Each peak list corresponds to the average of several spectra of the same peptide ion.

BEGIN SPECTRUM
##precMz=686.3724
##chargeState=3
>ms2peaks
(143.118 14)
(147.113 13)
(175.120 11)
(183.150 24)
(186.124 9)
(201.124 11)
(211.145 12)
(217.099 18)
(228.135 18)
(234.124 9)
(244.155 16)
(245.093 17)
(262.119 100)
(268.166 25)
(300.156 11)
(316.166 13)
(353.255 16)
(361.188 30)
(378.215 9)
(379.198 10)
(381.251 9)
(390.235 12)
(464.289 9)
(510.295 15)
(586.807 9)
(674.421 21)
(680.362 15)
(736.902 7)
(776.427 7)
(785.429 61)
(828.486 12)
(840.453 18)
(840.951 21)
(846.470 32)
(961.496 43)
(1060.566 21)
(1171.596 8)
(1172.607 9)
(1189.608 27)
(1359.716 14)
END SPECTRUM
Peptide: FNVQPLGIEVNGN[+0.9840]GKVSGVK (confidence 0.85)
Modified residues: deamidation on N13
Molecular formula: C91H149N25O29
Explained intensity: 47%
Protein: Glutamate synthase [NADPH] small chain (gltD, P09832)
Protein positions: 344-363
Residues whose order the peaks leave open: F1-N2, Q4-N11, G12-N13, G14-V16, S17-V19
Ions assigned: y(1) 147.113, a(2) 234.124, b(2)-NH3 245.093, b(2) 262.119, int PLG 268.166, int GIE 300.156, b(3) 361.188, int PLGI 381.251, y(4) 390.235, int PLGIE 510.295, y(7) 674.421, y(16)-NH3 2+ 776.427, y(17)-NH3 2+ 840.453, y(17)-NH3 2+ iso1 840.951, y(9) 846.470, y(12)-NH3 1171.596, y(12)-NH3 iso1 1172.607

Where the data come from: organism=Escherichia coli. Acquired with HCD fragmentation.